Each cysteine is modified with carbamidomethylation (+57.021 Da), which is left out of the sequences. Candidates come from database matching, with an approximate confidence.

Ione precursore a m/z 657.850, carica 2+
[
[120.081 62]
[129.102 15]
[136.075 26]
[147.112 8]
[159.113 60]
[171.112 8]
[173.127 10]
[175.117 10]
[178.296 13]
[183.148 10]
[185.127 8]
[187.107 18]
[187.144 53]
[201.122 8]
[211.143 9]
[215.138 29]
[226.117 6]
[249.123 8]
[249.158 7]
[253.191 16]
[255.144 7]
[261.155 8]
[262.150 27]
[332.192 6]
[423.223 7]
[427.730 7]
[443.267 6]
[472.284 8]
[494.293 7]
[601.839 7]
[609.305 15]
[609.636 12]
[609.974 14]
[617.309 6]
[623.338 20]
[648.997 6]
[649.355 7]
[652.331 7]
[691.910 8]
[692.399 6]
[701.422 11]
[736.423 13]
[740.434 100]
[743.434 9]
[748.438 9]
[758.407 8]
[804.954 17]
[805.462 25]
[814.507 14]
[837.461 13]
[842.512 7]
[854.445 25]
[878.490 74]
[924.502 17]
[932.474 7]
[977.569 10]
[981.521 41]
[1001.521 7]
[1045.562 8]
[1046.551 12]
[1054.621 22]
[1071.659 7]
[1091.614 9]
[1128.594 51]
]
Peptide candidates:
  SVFGSTISLFEK: very strong, 99%
Chemical formula: C61H95N13O19 | Monoisotopic mass: 1313.6867 Da | Explained intensity: 30% | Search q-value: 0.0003 | Precursor neutral mass: 1313.685 Da | Order taken from the database: S1-V2, S8-L9, F10-E11
Fragment assignments:
- 120.081: imm. F
- 129.102: y1-H2O
- 147.112: y1
- 159.113: a2
- 187.107: b2
- 423.223: y3
- 623.338: y5
- 736.423: y6
- 837.461: y7
- 924.502: y8
- 981.521: y9
- 1128.594: y10

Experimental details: Cleaved with trypsin. Instrument: LTQ Orbitrap Elite; fragmentation: HCD.